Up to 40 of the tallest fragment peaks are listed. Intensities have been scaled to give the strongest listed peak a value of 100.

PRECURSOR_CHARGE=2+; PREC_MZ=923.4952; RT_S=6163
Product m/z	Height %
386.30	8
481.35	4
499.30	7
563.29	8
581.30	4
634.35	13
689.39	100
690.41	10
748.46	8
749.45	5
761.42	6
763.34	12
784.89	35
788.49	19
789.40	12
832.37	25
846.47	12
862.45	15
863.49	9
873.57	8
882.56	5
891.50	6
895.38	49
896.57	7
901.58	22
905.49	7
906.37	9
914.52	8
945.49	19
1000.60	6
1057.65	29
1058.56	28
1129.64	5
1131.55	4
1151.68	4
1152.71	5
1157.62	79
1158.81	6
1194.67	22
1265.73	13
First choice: (+229.16)-LC(+47.98)SAHGVLVPGGFGVR [tentative, 40%]
Neutral mass: 1844.976 Da
What each peak is: 563.29 b3-H2O, 581.30 b3, 634.35 b4-H2O, 689.39 y7, 690.41 y7 M+1, 761.42 a5, 788.49 y8, 789.40 b5, 846.47 b6, 901.58 y9, 914.52 p-H2O^2, 945.49 b7, 1000.60 y10, 1057.65 y11, 1129.64 a9, 1157.62 b9, 1158.81 b9 M+1, 1194.67 y12, 1265.73 y13

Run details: The biological source of the sample is Homo sapiens. Sample conditions: fraction: 17. Enzyme used for proteolysis: trypsin. The instrument was Orbitrap Fusion Lumos, and the fragmentation method was CID. The fragment scans are low resolution (about ±0.5 m/z).